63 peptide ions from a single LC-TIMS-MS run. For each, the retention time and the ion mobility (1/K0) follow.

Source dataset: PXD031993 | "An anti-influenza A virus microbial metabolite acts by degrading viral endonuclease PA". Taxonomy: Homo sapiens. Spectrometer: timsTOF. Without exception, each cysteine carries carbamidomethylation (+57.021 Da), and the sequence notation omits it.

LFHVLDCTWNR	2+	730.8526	49.4	1.027
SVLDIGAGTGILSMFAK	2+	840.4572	87.0	1.098
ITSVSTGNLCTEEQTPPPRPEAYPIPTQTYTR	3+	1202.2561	48.4	1.137
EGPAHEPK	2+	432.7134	4.3	0.792
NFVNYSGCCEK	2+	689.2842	21.7	0.970
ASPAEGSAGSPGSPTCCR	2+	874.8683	9.3	1.059
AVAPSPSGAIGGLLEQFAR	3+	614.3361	83.2	0.967
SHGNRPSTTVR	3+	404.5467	5.4	0.781
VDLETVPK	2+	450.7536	26.1	0.800
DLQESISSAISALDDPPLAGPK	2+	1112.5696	86.6	1.246
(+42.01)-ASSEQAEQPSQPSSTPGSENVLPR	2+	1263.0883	37.6	1.292
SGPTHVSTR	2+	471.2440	6.4	0.818
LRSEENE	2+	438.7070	6.1	0.794
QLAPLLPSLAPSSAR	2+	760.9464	65.3	1.039
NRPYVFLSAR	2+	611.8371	32.2	0.960
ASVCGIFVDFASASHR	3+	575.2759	63.1	0.855
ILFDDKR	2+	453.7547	21.0	0.823
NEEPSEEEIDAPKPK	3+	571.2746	15.9	0.877
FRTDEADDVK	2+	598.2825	9.9	0.911
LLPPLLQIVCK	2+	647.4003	80.9	0.955
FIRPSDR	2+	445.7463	8.7	0.830
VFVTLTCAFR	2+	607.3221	60.3	0.920
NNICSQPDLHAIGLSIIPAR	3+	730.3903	64.6	1.006
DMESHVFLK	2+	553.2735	30.5	0.904
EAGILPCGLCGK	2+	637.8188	42.7	0.953
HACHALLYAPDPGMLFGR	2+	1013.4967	62.2	1.207
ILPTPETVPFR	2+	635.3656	53.7	0.931
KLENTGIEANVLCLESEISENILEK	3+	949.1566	85.0	0.992
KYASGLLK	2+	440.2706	14.0	0.828
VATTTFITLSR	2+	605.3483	48.4	0.924
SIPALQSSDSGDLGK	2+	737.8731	33.7	1.027
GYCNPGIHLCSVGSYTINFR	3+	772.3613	59.2	0.935
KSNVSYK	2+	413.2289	2.7	0.772
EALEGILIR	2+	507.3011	53.3	0.853
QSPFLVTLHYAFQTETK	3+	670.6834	70.3	0.886
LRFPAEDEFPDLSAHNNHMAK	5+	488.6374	45.1	0.820
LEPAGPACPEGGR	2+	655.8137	14.7	0.921
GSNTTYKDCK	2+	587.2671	3.3	0.917
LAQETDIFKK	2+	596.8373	24.3	0.950
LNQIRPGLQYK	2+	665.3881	23.1	1.002
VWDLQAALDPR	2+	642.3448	64.4	0.975
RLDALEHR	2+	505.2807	8.8	0.865
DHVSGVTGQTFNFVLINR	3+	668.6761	64.3	0.870
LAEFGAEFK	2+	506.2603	40.9	0.837
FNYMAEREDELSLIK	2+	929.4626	52.3	1.208
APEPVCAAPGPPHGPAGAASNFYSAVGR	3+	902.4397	46.1	1.039
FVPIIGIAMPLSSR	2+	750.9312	82.8	1.021
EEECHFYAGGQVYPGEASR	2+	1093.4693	31.2	1.224
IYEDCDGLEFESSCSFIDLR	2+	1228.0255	73.6	1.300
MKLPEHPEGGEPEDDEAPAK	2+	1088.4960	18.8	1.196
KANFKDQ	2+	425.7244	1.9	0.782
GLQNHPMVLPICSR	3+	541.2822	42.1	0.827
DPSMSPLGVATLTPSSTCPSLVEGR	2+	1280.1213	70.6	1.334
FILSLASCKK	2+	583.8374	39.3	0.952
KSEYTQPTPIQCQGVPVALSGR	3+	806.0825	42.0	0.947
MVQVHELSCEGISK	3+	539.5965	27.7	0.797
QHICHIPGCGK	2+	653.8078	7.7	0.966
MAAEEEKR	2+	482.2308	5.7	0.834
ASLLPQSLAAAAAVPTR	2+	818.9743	64.4	1.100
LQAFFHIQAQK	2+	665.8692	41.4	0.979
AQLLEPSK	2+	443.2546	17.4	0.805
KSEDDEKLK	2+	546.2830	1.5	0.857
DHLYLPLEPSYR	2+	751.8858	53.8	1.029